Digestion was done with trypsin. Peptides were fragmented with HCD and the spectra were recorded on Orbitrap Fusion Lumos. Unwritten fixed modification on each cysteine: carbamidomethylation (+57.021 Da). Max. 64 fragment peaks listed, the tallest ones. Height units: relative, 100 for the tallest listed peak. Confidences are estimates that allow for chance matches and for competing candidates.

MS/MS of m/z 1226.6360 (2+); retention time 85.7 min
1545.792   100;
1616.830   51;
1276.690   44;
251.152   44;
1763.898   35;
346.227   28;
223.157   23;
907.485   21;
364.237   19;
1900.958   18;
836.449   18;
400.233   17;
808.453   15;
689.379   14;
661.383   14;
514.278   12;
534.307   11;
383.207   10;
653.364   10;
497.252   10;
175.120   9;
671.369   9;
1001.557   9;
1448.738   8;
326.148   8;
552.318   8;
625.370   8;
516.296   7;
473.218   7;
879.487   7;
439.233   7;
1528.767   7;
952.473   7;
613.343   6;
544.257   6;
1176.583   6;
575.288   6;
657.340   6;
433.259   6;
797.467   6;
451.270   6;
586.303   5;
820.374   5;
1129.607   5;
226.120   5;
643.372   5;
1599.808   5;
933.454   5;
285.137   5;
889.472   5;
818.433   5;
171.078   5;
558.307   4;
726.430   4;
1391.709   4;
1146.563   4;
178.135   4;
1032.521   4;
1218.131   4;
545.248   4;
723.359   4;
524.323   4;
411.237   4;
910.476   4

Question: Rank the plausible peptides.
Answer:
  HLISTHFAPGDFQGFALVNPQR | 99%

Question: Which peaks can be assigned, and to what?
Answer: y1 (175.120) | y3 (400.233) | y4 (514.278) | y5 (613.343) | y6 (726.430) | y7 (797.467) | y9 (1001.557) | y11 (1276.690) | y12 (1391.709) | y13 (1448.738) | y14 (1545.792) | y15 (1616.830) | y16 (1763.898) | y17 (1900.958) | b2 (251.152) | b3 (364.237) | b4 (451.270) | b5 (552.318) | b6 (689.379) | b7 (836.449) | b8 (907.485) | b11 (1176.583) | y3-NH3 (383.207) | y4-NH3 (497.252) | y14-NH3 (1528.767) | y15-NH3 (1599.808) | b3-H2O (346.227) | b4-H2O (433.259) | b5-H2O (534.307) | b6-H2O (671.369) | b7-H2O (818.433) | b8-H2O (889.472) | a2 (223.157) | a5 (524.323) | a6 (661.383) | a7 (808.453) | a8 (879.487) | precursor-NH3++ (1218.131) | int PQ (226.120) | int HF (285.137) | int STH (326.148) | int ISTH (439.233) | int STHF (473.218)

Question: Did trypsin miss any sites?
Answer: No.

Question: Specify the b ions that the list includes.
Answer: b2, b3, b4, b5, b6, b7, b8 and b11.